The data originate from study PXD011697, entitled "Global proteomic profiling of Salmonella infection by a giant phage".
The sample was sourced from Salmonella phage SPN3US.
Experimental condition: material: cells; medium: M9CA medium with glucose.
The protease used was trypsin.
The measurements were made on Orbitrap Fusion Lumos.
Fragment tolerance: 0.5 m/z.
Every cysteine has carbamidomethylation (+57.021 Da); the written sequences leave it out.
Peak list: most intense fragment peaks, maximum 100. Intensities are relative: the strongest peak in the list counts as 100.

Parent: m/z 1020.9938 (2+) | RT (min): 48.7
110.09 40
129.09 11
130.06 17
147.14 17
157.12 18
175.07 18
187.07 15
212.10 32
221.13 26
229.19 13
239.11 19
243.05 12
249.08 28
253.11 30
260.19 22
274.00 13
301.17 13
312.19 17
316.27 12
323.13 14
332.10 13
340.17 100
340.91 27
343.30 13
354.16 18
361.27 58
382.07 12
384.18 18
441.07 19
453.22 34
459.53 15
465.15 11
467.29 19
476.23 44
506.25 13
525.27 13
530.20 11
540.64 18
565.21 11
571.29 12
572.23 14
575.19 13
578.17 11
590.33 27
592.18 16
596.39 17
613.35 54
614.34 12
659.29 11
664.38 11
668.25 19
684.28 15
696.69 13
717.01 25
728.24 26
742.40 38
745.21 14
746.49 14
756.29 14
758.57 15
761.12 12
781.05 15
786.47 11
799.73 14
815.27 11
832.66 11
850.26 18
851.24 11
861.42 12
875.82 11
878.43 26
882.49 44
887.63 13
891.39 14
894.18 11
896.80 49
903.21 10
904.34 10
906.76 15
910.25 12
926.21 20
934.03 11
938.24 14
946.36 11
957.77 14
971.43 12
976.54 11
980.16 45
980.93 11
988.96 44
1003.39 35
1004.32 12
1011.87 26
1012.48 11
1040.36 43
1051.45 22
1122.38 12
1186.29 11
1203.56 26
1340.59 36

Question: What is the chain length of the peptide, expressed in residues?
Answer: Number of residues: 17.

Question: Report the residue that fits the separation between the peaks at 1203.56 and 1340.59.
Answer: Delta = 137.03; match: histidine (H) (residue mass 137.06).

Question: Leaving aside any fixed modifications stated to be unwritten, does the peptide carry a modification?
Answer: The answer is yes: oxidation on M1.

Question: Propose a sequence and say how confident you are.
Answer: M[Oxidation]TPNQLHYNALEHDTLK (high)

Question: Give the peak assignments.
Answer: y1 147.14, y2 260.19, y3 361.27, y4 476.23, y5 613.35, y6 742.40, y9 1040.36, y10 1203.56, y11 1340.59, y15²⁺ 896.80, b2 249.08, y1-H2O 129.09, y1-NH3 130.06, b5-NH3 571.29, b6-NH3 684.28, a2 221.13, H immonium 110.09, y5 isotope 614.34